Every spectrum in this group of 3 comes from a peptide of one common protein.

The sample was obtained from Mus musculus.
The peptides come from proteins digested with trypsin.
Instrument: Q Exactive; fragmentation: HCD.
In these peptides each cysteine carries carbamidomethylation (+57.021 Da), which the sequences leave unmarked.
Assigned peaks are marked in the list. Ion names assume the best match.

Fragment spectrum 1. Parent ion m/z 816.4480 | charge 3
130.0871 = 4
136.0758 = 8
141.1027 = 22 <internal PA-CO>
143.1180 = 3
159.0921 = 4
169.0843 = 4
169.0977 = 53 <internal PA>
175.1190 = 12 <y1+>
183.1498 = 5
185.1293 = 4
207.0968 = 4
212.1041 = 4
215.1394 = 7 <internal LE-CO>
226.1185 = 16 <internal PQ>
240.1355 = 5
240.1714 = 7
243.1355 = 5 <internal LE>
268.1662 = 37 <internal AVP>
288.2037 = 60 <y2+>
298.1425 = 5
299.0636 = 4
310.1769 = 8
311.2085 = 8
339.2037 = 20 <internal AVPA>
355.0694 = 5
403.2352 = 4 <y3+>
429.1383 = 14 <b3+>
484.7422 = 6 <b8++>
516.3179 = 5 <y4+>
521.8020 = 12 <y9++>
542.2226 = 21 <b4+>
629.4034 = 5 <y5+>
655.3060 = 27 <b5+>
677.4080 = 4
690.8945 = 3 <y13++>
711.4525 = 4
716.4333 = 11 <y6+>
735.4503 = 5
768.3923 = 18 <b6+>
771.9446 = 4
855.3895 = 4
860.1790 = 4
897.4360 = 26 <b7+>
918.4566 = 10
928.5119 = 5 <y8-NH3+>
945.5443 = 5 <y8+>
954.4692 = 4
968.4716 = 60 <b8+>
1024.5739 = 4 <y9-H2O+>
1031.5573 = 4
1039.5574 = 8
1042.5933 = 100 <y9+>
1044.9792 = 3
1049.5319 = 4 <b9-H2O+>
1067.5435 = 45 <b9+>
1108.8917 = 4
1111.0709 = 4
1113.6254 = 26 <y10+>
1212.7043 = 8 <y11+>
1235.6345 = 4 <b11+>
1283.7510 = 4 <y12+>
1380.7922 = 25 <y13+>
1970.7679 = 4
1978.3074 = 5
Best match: CMHLLLEAVPAVAPQTSILDLR, 99%

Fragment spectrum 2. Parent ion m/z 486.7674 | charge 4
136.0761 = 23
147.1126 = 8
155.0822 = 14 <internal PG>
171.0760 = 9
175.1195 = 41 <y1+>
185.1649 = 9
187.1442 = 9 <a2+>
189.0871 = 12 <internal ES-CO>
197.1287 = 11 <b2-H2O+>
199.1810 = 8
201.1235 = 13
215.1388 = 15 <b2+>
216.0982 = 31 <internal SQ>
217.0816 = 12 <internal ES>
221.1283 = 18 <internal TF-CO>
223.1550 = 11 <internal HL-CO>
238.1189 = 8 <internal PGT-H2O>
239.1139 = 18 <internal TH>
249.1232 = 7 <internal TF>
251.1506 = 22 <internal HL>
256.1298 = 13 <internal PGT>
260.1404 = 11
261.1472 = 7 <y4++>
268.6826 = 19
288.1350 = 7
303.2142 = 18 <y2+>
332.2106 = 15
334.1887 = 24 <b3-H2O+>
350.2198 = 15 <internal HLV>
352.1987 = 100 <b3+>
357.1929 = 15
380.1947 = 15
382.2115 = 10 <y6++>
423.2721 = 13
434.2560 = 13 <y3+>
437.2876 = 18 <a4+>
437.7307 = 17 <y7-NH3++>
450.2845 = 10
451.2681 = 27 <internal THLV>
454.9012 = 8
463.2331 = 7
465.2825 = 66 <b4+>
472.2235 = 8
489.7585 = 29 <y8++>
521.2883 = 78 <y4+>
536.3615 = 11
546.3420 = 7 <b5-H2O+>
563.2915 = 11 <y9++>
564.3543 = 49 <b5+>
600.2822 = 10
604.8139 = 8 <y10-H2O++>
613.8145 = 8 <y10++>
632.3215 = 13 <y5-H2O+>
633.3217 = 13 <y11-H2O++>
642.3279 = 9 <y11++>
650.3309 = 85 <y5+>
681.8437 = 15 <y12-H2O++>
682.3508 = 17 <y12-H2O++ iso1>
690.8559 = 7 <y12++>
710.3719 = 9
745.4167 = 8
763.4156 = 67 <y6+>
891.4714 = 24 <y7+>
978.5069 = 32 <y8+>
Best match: ITHLVPGTFSQLESMKR, 99%

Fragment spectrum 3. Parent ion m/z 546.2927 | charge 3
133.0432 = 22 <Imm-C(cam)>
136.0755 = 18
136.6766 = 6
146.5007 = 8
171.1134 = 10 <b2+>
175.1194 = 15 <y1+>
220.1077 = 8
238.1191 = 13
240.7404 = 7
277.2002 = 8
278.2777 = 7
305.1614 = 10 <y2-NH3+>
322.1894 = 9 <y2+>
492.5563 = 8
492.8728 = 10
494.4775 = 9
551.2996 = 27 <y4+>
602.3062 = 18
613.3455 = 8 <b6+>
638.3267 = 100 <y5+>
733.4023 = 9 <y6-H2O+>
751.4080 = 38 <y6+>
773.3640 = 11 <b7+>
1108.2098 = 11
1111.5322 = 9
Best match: LGPTLMCLLSTQFR, 99%

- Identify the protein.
  Peroxidasin homolog (Pxdn, Q3UQ28).

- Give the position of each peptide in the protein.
  CMHLLLEAVPAVAPQTSILDLR (46-67), ITHLVPGTFSQLESMKR (167-183), LGPTLMCLLSTQFR (1225-1238).

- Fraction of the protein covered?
  Coverage: 53 of 1475 residues, 4%.